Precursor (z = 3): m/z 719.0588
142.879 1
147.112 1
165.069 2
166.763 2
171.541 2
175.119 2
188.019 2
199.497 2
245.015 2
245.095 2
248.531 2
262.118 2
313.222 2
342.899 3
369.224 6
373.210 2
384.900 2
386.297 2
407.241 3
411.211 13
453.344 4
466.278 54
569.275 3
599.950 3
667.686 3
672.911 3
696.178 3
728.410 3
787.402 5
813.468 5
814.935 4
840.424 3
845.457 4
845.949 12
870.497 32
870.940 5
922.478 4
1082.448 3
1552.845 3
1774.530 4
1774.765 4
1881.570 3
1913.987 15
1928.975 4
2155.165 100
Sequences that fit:
- KLASQGDSIGSQLGPIHPPPR (99%)
PTMs: none; Elemental formula: C94H155N29O29; Calculated mass: 2154.1546 Da; Precursor error: +0.0 ppm; Bond coverage: 10 of 20; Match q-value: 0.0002; From protein: Far upstream element-binding protein 2 (Khsrp, Q3U0V1); Taxon: Mus musculus; Stretches of unproven order: K1-L2, S4-D7, I9-L13, P15-I16
Assigned peaks: 175.119 (y(1)), 369.224 (y(3)), 466.278 (y(4)), 813.468 (y(7)), 407.241 (y(7)++), 870.497 (y(8)), 728.410 (y(14)++), 1913.987 (y(19)), 313.222 (b(3)), 787.402 (b(8)), 1552.845 (b(16)), 845.457 (b(17)++), 2155.165 (parent)

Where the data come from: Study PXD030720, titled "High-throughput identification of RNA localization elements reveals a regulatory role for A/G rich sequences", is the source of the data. Sample organism: Mus musculus. The sample: material: RNA pull-down eluate from differentiated neuronal cell lysate; extract: desthiobiotinylated RNA affinity purification. enzyme=trypsin. Instrument = Q Exactive HF. Charge deconvolution was applied to those fragments whose charge was readable.